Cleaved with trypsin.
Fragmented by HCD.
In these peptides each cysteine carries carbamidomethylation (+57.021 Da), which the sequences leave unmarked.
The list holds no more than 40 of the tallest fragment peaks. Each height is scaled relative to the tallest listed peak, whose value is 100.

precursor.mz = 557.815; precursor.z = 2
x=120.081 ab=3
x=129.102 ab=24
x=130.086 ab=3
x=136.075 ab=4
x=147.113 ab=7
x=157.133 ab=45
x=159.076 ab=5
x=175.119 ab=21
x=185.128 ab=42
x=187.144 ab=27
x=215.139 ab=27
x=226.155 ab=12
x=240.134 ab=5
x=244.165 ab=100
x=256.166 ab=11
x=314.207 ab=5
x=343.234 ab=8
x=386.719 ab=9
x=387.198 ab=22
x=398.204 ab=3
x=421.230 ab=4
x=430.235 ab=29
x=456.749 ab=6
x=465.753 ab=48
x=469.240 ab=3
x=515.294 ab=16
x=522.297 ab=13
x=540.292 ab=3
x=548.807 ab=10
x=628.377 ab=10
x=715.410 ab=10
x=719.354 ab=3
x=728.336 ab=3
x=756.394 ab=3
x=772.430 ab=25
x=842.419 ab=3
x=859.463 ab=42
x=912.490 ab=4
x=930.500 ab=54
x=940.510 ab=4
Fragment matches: {"a2+": 157.133, "internal-AS": 159.076, "y1+": 175.119, "b2+": 185.128, "internal-KP": 226.155, "b3+": 256.166, "y7++": 386.719, "y3+": 387.198, "y8-H2O++": 421.230, "y8++": 430.235, "y9-H2O++": 456.749, "y9++": 465.753, "b6-H2O+": 469.240, "y4+": 515.294, "y10++": 522.297, "precursor-H2O++": 548.807, "y5+": 628.377, "y6+": 715.410, "y7+": 772.430, "y8+": 859.463, "y9-H2O+": 912.490, "y9+": 930.500, "b10+": 940.510}
Match: ALASGSIKPDR, probability 0.99
Modified residues: none; Molecular formula: C47H83N15O16; Explained intensity: 66%; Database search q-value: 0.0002